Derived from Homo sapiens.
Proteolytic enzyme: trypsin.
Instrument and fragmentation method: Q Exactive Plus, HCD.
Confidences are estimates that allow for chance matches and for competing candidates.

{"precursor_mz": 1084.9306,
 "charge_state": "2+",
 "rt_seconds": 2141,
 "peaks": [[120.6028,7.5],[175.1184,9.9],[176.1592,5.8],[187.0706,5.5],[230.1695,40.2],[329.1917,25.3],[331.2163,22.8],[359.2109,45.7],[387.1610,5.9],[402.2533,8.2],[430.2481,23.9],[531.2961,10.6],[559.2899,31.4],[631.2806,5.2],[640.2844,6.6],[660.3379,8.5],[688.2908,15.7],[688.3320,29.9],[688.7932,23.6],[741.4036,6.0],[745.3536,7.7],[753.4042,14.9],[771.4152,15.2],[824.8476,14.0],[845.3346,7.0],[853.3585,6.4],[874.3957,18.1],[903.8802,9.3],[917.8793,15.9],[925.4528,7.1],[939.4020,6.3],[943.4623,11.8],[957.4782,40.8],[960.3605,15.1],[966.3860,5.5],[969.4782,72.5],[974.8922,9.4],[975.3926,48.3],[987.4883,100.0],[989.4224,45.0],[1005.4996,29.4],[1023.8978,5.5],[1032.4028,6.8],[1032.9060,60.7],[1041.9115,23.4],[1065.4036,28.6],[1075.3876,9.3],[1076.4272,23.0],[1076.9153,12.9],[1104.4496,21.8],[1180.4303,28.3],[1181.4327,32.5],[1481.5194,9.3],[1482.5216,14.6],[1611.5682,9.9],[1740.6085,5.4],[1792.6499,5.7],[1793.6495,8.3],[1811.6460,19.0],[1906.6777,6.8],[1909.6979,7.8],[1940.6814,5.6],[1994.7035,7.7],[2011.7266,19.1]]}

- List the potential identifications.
  (tmt)-EAEEGEDDRDSANGEDDS
Conf.: firm
Could also be: none

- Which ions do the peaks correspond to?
  230.1695: cleaved tag
331.2163: a1
359.2109: b1
387.1610: internal-DDR
402.2533: a2
430.2481: b2
531.2961: a3
559.2899: b3
660.3379: a4
688.2908: b10 2+
688.3320: b4
688.7932: b10 2+ M+1
745.3536: b5
874.3957: b6
966.3860: b16-NH3 2+
974.8922: b16 2+
989.4224: b7
1023.8978: b17-NH3 2+
1032.4028: b17 2+
1065.4036: y10
1104.4496: b8
1180.4303: y11
1181.4327: y11 M+1
1481.5194: y14
1482.5216: y14 M+1